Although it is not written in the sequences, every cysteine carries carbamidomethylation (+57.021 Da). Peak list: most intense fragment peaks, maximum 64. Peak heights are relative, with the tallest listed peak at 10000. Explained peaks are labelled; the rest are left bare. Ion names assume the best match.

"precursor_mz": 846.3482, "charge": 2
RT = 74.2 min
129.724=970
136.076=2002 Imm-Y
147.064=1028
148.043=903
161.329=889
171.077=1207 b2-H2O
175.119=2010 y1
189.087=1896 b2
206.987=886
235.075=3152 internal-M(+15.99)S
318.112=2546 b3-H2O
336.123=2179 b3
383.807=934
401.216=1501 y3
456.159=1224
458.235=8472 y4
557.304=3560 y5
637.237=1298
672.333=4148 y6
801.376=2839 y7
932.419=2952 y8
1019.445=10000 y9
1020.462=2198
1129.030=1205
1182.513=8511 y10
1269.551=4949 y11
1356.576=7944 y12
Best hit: STM(+15.99)SSYSMEDVGPER
Confidence: confident
Modified residues: oxidation on M3
Formula: C67H106N18O29S2
Mass error: +0.2 ppm
Protein match: Uncharacterized protein (LtaPh_2209500, A0A640KGX4)
Taxon: Leishmania tarentolae
Observed mass: 1690.682 Da

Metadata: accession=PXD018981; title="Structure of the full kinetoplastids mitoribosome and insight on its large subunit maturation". The study covers Leishmania tarentolae and Trypanosoma cruzi cruzi. The protease here was trypsin. Mass spectrometer used: Q Exactive.